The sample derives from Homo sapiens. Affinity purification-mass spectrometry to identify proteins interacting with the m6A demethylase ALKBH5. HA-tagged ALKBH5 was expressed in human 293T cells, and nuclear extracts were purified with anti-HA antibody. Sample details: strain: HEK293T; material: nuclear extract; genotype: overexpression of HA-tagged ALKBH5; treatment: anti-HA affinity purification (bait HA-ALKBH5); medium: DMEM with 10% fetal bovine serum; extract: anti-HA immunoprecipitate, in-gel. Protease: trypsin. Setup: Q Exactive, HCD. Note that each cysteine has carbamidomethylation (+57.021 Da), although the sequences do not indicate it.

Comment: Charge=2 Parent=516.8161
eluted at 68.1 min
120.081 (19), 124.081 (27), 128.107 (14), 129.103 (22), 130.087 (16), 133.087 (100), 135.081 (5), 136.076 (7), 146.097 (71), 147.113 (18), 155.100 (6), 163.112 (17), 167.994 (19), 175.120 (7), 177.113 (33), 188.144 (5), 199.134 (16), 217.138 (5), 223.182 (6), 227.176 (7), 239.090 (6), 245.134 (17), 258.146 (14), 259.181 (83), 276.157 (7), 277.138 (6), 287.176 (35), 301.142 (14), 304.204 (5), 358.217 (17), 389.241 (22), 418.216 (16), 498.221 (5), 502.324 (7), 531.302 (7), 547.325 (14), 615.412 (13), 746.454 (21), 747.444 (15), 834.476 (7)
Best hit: [Delta:H(2)C(2)]-LFMLLLEK (high)
Mods: an acetaldehyde adduct on the N-terminus; Precursor mass error: +8.4 ppm; Explained intensity: 42%; Bond coverage: 6 of 7; From protein: DNA damage-binding protein 1 (DDB1, Q16531); Residues: 280-287; Residues whose order the peaks leave open: L1-F2
Assigned peaks:
* 120.081 = immonium F
* 129.103 = y1-18
* 130.087 = y1-17
* 147.113 = y1
* 258.146 = y2-18
* 259.181 = a2
* 276.157 = y2
* 287.176 = b2
* 358.217 = int. MLL
* 389.241 = y3
* 418.216 = b3
* 502.324 = y4
* 531.302 = b4
* 615.412 = y5
* 746.454 = y6